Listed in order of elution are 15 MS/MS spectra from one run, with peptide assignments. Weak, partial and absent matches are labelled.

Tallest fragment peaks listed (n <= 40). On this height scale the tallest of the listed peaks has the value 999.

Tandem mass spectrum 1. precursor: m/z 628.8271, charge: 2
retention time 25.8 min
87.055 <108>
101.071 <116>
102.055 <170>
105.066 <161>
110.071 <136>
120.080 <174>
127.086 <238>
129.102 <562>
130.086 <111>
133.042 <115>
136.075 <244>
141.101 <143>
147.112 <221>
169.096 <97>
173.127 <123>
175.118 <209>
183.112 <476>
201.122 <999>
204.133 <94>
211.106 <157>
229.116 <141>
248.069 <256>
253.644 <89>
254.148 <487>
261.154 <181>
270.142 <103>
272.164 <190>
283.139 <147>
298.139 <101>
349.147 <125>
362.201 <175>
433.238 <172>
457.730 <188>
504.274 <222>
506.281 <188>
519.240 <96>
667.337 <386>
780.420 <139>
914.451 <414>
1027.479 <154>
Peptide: LSAAPANIDE(+57.02)AK 0.20 or LSAAPANID(+57.02)EAK 0.20
Observed mass: 1255.640 Da
Peak assignments, assuming the first:
- 201.122: b2
- 129.102: y1-H2O
- 254.148: b3-H2O
- 183.112: b2-H2O
- 914.451: y8
- 147.112: y1
- 457.730: y8^2
- 283.139: internal PAN
- 173.127: a2
- 130.086: y1-NH3
- 87.055: imm N
- 519.240: y4

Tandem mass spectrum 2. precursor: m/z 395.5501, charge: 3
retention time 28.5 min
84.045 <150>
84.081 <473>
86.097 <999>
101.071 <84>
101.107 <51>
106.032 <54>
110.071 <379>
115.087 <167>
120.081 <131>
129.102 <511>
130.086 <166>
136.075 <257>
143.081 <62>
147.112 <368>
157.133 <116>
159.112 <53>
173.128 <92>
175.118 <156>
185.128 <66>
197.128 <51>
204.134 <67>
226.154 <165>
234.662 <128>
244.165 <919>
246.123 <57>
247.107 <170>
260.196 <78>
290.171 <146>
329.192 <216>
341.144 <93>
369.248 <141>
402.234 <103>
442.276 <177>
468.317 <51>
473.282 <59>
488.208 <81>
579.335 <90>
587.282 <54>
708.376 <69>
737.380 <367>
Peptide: QYALEHLGPR at M+1 0.65
Observed mass: 1183.628 Da (M+1 peak)
Peak assignments:
- 86.097: imm L/I
- 110.071: imm H
- 136.075: imm Y
- 329.192: y3
- 442.276: y4
- 175.118: y1
- 84.045: imm E-H2O
- 290.171: y5^2
- 579.335: y5
- 101.071: a1
- 708.376: y6
- 587.282: b5-H2O

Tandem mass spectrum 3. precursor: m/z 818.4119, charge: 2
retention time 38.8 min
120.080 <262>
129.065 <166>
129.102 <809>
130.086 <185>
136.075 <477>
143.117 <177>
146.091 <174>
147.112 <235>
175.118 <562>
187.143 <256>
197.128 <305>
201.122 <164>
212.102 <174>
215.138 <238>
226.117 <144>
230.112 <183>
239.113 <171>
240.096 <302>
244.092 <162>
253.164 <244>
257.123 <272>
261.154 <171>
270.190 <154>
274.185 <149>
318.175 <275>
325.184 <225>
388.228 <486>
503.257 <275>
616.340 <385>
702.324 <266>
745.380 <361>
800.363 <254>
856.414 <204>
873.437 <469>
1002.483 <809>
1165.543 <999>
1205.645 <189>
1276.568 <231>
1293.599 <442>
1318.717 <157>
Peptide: LTQQYEQELDNVR 0.90
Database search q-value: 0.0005
Protein: ATP synthase subunit b', chloroplastic (atpF2, A0T0E8)
Observed mass: 1634.809 Da
Peak assignments:
- 1165.543: y9
- 1002.483: y8
- 175.118: y1
- 388.228: y3
- 136.075: imm Y
- 873.437: y7
- 1293.599: y10
- 616.340: y5
- 745.380: y6
- 197.128: b2-H2O
- 503.257: y4
- 257.123: internal QQ
- 702.324: y11-H2O^2
- 187.143: a2
- 215.138: b2
- 1276.568: y10-NH3
- 325.184: b3-H2O
- 856.414: y7-NH3
- 230.112: internal TQ
- 212.102: internal TQ-H2O
- 274.185: y2

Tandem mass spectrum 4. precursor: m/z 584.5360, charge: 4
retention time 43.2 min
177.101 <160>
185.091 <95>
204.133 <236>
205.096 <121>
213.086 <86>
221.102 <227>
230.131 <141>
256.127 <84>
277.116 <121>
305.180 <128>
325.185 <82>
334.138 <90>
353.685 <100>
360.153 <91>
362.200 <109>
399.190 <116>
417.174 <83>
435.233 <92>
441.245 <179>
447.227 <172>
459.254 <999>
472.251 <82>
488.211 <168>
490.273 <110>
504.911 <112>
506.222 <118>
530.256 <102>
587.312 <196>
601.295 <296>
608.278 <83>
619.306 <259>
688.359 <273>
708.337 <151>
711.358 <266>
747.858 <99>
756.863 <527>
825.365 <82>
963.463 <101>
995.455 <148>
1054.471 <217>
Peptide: no confident match
Observed mass: 2334.115 Da

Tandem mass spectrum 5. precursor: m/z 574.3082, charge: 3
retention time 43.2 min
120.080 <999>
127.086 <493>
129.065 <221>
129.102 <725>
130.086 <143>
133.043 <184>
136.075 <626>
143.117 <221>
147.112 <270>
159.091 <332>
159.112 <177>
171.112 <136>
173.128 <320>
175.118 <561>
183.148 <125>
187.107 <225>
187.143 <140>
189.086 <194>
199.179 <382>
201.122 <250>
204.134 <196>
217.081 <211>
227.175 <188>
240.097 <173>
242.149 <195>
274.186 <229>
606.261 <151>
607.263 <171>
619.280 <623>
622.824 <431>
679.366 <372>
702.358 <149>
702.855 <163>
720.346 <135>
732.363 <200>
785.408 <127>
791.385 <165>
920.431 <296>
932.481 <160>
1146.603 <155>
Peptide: VSLQFSDEE(+57.02)IKLQK 0.10 or VSLQFSDE(+57.02)EIKLQK 0.10 or VSLQFSD(+57.02)EEIKLQK 0.10
Observed mass: 1719.903 Da
Peak assignments, assuming the first:
- 120.080: imm F
- 129.102: y1-H2O
- 147.112: y1
- 187.107: b2
- 159.112: a2
- 702.855: y11-NH3^2
- 1146.603: y9
- 702.358: y11-H2O^2
- 130.086: y1-NH3

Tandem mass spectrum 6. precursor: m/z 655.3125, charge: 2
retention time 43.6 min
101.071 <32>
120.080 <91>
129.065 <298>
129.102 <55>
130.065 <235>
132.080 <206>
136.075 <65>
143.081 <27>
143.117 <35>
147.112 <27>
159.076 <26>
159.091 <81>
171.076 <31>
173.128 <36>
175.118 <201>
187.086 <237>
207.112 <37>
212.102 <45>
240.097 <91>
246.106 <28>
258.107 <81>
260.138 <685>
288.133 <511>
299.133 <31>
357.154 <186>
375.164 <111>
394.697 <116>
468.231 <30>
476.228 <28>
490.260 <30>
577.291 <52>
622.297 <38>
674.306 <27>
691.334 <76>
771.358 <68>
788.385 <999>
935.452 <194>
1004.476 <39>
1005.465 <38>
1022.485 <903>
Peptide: TWSFPNSSVER 0.75
Observed mass: 1308.610 Da
Peak assignments:
- 788.385: y7
- 1022.485: y9
- 260.138: a2
- 288.133: b2
- 175.118: y1
- 935.452: y8
- 357.154: b3-H2O
- 394.697: y7^2
- 375.164: b3
- 120.080: imm F
- 159.091: imm W
- 691.334: y6
- 771.358: y7-NH3
- 577.291: y5
- 212.102: internal PN
- 1004.476: y9-H2O
- 1005.465: y9-NH3
- 299.133: internal PNS
- 468.231: y8^2
- 490.260: y4
- 674.306: y6-NH3

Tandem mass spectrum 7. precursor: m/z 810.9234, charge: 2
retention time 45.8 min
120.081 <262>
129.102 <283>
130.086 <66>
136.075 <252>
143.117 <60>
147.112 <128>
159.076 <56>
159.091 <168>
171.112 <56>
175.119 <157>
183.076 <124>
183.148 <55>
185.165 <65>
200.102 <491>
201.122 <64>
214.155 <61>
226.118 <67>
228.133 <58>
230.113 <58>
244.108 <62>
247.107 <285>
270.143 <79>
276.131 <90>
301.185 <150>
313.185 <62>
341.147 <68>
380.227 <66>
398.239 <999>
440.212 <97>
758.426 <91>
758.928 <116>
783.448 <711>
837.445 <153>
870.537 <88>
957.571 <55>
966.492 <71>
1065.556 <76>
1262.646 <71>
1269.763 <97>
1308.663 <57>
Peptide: AQIGWVEPENVPPGK 0.99
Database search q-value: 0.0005
Protein: Protein fucoxanthin chlorophyll a/c protein (Lhcx2, B7FR60)
Observed mass: 1619.832 Da
Peak assignments:
- 398.239: y4
- 200.102: b2
- 129.102: y1-H2O
- 159.091: imm W
- 837.445: y8
- 301.185: y3
- 147.112: y1
- 183.076: b2-NH3
- 440.212: internal PENV
- 1065.556: y10
- 966.492: y9
- 341.147: internal PEN
- 130.086: y1-NH3
- 380.227: y4-H2O
- 244.108: internal GW
- 313.185: b3
- 143.117: internal IG-CO
- 1308.663: y12
- 171.112: internal IG

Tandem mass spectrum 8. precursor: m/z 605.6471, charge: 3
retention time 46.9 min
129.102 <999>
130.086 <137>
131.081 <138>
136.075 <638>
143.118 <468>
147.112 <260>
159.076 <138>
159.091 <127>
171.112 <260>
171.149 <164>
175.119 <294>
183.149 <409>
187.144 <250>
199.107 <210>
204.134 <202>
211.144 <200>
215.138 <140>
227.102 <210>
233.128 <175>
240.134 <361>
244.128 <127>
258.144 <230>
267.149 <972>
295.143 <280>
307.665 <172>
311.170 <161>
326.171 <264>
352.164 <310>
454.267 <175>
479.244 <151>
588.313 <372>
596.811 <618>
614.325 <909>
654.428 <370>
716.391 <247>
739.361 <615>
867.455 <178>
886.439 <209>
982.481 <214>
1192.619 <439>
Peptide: none found
Observed mass: 1813.919 Da

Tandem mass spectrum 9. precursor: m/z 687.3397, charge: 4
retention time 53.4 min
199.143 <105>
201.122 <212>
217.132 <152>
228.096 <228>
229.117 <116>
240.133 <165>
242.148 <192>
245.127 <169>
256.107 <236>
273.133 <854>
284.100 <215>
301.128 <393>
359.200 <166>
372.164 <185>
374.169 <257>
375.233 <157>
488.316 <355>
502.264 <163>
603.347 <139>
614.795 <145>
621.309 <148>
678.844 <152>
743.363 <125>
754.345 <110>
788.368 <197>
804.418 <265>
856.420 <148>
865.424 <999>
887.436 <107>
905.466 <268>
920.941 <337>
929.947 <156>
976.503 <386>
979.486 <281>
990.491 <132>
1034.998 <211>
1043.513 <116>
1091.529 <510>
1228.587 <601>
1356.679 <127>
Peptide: NWASSLQVEPFEKHDATSNDLLSR at M+2 0.99
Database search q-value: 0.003
Protein: MPN domain-containing protein (PTTT1_LOCUS11715, A0A8J9T1H9)
Observed mass: 2745.330 Da (M+2 peak)
Peak assignments:
- 865.424: y15^2
- 273.133: a2
- 1228.587: y11
- 1091.529: y10
- 301.128: b2
- 976.503: y9
- 488.316: y4
- 920.941: y16-H2O^2
- 979.486: y17^2
- 905.466: y8
- 804.418: y7
- 374.169: internal EPF
- 284.100: b2-NH3
- 201.122: internal SL
- 1034.998: y18-NH3^2
- 242.148: internal LQ
- 372.164: b3
- 245.127: y2-NH3
- 359.200: y6^2
- 502.264: internal PFEK
- 375.233: y3
- 929.947: y16^2
- 678.844: y12^2
- 856.420: y15-H2O^2
- 614.795: y11^2
- 603.347: y5
- 1356.679: y12
- 743.363: y13^2
- 229.117: internal VE
- 1043.513: y18^2
- 754.345: internal PFEKHD

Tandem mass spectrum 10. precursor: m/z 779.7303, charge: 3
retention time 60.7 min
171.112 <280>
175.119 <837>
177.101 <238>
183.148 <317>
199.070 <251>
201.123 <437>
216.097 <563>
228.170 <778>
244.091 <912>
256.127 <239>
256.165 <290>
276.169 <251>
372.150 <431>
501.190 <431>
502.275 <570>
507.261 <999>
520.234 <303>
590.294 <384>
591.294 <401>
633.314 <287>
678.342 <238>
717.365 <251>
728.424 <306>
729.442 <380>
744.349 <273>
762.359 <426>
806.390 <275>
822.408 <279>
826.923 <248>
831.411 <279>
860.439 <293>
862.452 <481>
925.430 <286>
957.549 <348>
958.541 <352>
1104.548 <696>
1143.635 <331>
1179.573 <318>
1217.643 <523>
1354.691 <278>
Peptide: (+57.02)-ADQEIANALHLGLQGASSIEDK 0.65 or AD(+57.02)QEIANALHLGLQGASSIEDK 0.10
Observed mass: 2336.169 Da
Peak assignments, assuming the first:
- 244.091: b2
- 1104.548: y11
- 216.097: a2
- 1217.643: y12
- 862.452: y17^2
- 372.150: b3
- 501.190: b4
- 591.294: y5
- 1354.691: y13
- 806.390: y8
- 826.923: y16^2
- 678.342: y6

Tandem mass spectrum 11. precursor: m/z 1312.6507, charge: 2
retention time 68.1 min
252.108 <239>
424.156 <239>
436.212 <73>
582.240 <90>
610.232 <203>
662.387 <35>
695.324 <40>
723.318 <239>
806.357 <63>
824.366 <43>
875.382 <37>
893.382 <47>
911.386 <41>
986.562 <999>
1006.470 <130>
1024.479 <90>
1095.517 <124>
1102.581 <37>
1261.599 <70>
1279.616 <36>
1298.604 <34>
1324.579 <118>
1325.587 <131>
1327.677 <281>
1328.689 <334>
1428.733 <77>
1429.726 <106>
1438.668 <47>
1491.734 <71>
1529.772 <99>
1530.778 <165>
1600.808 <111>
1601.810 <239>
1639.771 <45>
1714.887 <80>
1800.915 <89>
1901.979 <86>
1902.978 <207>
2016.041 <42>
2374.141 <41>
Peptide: (+57.02)-GHGDWITSLATTPEDPNLLLSSSR 0.70
Observed mass: 2623.287 Da
Peak assignments:
- 986.562: y9
- 1328.689: y12 13C
- 1327.677: y12
- 723.318: b6
- 424.156: b4
- 252.108: b2
- 610.232: b5
- 1530.778: y14 13C
- 1006.470: b9-H2O
- 1095.517: b10
- 1600.808: y15
- 1429.726: y13 13C
- 1529.772: y14
- 582.240: a5
- 1024.479: b9
- 1800.915: y17
- 1901.979: y18
- 1428.733: y13
- 436.212: y4
- 806.357: b7-H2O
- 893.382: b8-H2O
- 824.366: b7
- 911.386: b8
- 695.324: a6
- 662.387: y6

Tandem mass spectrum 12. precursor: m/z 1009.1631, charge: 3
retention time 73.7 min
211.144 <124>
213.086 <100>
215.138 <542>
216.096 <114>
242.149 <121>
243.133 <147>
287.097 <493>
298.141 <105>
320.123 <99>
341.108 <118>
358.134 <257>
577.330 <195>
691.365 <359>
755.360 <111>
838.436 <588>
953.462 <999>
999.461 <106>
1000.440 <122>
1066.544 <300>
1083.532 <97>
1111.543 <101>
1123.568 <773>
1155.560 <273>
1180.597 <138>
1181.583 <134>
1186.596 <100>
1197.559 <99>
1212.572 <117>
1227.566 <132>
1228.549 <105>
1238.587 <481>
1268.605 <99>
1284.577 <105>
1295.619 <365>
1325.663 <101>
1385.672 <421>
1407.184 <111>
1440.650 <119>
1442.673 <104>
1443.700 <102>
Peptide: TLSSSTQAH(+57.02)IEIDSLFDGIDFNSTITR 0.55
Observed mass: 3024.467 Da
Peak assignments:
- 953.462: y8
- 1123.568: y10
- 838.436: y7
- 215.138: b2
- 1238.587: y11
- 1385.672: y12
- 691.365: y6
- 1066.544: y9
- 577.330: y5
- 243.133: internal IE
- 1212.572: b11
- 755.360: b14-H2O^2
- 1325.663: b12
- 320.123: internal FDG
- 1268.605: b23^2
- 1083.532: b10

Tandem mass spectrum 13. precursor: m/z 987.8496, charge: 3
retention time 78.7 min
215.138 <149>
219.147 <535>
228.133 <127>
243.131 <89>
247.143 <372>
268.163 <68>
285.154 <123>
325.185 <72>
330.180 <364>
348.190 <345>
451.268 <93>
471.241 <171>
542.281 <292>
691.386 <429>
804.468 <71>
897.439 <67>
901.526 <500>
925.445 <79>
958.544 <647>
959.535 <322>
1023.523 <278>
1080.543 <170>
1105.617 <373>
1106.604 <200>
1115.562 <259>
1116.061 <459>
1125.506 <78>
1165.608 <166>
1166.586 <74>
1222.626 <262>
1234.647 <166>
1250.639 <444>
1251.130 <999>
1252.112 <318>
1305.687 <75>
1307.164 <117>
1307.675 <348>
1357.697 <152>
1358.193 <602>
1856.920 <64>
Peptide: FVTIGNVANPRDELEAEFGPIGAQIFR at M+1 0.75 or FVTIGNVAN(+0.98)PRDELEAEFGPIGAQIFR 0.10
Protein: S5 DRBM domain-containing protein (PHATRDRAFT_42848, B7FPS3)
Observed mass: 2960.527 Da (M+1 peak)
Peak assignments, assuming the first:
- 958.544: y9
- 1358.193: y25^2 13C
- 219.147: a2
- 901.526: y8
- 1116.061: y20^2 13C
- 1250.639: y23^2
- 691.386: y6
- 1105.617: y10
- 247.143: b2
- 330.180: b3-H2O
- 1307.675: y24^2 13C
- 348.190: b3
- 1115.562: y20^2
- 1234.647: y11
- 1357.697: y25^2
- 215.138: internal TI
- 285.154: internal IGN
- 1307.164: y24^2
- 451.268: y8^2
- 243.131: internal EL
- 1305.687: y12
- 325.185: internal GPIG
- 804.468: y7
- 268.163: internal GPI

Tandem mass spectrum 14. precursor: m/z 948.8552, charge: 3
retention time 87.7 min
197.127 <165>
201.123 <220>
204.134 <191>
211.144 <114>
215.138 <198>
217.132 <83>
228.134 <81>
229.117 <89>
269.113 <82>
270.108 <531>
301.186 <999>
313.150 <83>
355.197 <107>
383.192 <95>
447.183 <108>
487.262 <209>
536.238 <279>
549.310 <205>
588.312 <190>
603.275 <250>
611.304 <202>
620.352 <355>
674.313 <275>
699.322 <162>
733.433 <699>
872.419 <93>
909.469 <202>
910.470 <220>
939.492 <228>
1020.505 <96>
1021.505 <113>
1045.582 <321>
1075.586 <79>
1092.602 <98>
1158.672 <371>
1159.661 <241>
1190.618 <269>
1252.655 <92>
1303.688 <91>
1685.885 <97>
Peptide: LANLHALPTNLPGDLLDFNLLTWPGK at M+1 0.90
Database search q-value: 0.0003
Protein: Protoporphyrinogen oxidase (PPO, B7GDU9)
Observed mass: 2843.544 Da (M+1 peak)
Peak assignments:
- 301.186: y3
- 733.433: b7
- 270.108: internal PGD
- 1158.672: b11
- 620.352: b6
- 1045.582: b10
- 1190.618: y10
- 201.123: internal DL-CO
- 487.262: y4
- 549.310: b5
- 611.304: internal PGDLLD
- 215.138: internal LT
- 204.134: y2
- 588.312: y5
- 197.127: internal LT-H2O
- 211.144: internal LP
- 1685.885: y15
- 383.192: internal LPGD
- 1303.688: y11
- 229.117: internal DL
- 313.150: internal PTN
- 228.134: internal NL
- 1075.586: y9

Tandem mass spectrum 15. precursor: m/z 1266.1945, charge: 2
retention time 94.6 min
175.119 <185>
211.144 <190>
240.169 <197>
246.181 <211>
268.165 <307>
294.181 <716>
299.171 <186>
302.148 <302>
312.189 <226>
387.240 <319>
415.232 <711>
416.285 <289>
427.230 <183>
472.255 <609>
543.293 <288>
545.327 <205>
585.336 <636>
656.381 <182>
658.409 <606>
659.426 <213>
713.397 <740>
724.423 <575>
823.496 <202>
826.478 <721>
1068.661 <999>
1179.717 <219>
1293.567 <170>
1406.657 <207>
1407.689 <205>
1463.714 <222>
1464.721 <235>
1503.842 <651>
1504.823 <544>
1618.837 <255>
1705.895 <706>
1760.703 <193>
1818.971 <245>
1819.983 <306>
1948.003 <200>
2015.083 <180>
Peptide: (+57.02)-LPFGLQLSDGSYQPLTVLEAVVK 0.75
Observed mass: 2530.374 Da
Peak assignments:
- 1068.661: y10
- 713.397: b6
- 826.478: b7
- 294.181: internal PLT-H2O
- 415.232: b3
- 1705.895: y16
- 1503.842: y14
- 585.336: b5
- 472.255: b4
- 658.409: y6
- 387.240: a3
- 268.165: b2
- 1819.983: y17 13C
- 302.148: internal PFG
- 416.285: y4
- 543.293: internal PFGLQ
- 1818.971: y17
- 1464.721: b13 13C
- 312.189: internal PLT
- 1463.714: b13
- 246.181: y2
- 545.327: y5
- 240.169: a2
- 211.144: internal PL
- 299.171: internal GLQ

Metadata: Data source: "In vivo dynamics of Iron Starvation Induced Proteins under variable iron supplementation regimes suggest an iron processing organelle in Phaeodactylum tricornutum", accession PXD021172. Source organism: Phaeodactylum tricornutum. The digest was prepared with trypsin. The measurements were made on Q Exactive Plus.